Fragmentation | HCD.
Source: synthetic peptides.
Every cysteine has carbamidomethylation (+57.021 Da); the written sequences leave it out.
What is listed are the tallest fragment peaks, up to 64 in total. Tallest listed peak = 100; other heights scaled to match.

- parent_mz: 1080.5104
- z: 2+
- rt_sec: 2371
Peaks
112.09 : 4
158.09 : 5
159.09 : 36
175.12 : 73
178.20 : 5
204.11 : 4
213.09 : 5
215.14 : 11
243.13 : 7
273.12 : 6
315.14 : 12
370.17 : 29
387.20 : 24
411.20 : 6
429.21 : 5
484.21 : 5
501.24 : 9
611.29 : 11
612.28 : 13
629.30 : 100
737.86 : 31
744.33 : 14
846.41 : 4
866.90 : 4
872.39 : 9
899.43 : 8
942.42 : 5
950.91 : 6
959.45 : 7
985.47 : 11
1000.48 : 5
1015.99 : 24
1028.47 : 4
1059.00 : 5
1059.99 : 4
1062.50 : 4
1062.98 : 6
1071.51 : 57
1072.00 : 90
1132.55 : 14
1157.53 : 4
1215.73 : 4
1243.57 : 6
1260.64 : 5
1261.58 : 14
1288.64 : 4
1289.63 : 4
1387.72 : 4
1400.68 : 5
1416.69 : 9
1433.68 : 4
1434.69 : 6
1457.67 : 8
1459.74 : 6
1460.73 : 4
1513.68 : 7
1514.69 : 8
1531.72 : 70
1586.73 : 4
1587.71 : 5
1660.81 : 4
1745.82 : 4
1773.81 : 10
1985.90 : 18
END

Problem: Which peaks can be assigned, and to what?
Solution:
  175.12 y1+
  387.20 y3+
  501.24 y4+
  629.30 y5+
  744.33 y6+
  872.39 y7+
  985.47 y8+
  1132.55 y9+
  1261.58 y10+
  737.86 y12++
  959.45 y15++
  1015.99 y16++
  243.13 b2+
  429.21 b3+
  899.43 b7+
  1028.47 b8+
  1288.64 b10+
  1416.69 b11+
  1531.72 b12+
  1773.81 b14+
  1985.90 b16+
  158.09 y1-NH3+
  273.12 y2-NH3+
  370.17 y3-NH3+
  484.21 y4-NH3+
  611.29 y5-H2O+
  612.28 y5-NH3+
  1243.57 y10-H2O+
  1457.67 y12-NH3+
  1586.73 y13-NH3+
  411.20 b3-H2O+
  1157.53 b9-H2O+
  1514.69 b12-NH3+
  215.14 a2+
  1000.48 a8+
  1260.64 a10+
  1745.82 a14+
  1071.51 prec-H2O++
  1072.00 prec-NH3++
  213.09 internal PD
  315.14 internal WQ
  112.09 imm R-NH3
  159.09 imm W
  1289.63 b10+ 13C

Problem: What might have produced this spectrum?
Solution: {"ELWQEGREFLQDQNPDR": "very high, 99%"}

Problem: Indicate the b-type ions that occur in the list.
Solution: b2, b3, b7, b8, b10, b11, b12, b14 and b16.

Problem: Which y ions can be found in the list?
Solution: y1, y3, y4, y5, y6, y7, y8, y9, y10, y12, y15 and y16.

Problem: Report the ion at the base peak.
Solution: That's y5+ at m/z 629.30, in other words the last 5 residues (QNPDR), charge 1+.

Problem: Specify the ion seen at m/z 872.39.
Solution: At m/z 872.39 the ion is y7+, which denotes the last 7 residues (QDQNPDR), charge 1+.